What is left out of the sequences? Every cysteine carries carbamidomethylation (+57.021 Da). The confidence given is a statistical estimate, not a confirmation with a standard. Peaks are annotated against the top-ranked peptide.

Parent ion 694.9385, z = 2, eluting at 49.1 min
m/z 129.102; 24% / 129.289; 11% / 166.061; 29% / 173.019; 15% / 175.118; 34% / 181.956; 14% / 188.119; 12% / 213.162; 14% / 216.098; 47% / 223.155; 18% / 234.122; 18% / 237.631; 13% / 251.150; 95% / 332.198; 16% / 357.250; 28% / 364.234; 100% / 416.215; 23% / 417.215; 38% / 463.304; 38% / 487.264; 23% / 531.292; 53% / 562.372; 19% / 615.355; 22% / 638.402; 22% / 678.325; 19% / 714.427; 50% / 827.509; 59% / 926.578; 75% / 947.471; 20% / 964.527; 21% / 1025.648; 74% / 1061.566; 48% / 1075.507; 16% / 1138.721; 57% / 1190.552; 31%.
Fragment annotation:
175.118 y1
487.264 y5
615.355 y6
714.427 y7
827.509 y8
926.578 y9
1025.648 y10
1138.721 y11
638.402 y12(2+)
251.150 b2
364.234 b3
463.304 b4
562.372 b5
223.155 a2
213.162 int(LV)
216.098 int(SGA)
Peptide: IHLVVLVKPSGAR
Estimated confidence: 99%
Chemical formula: C64H113N19O15
Precursor error: -2.8 ppm
Share of listed intensity explained: 63%
Bond coverage: 9 of 12
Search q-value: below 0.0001
Precursor neutral mass: 1387.862 Da
Residues whose order the peaks leave open: P9-A12

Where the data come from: Biological source: Homo sapiens. The sample: material: retinal pigment epithelium, organelle-enriched fraction; clinical group: early AMD (Minnesota Grading System stage 2). The digestion used trypsin. Acquired on Orbitrap Fusion Lumos.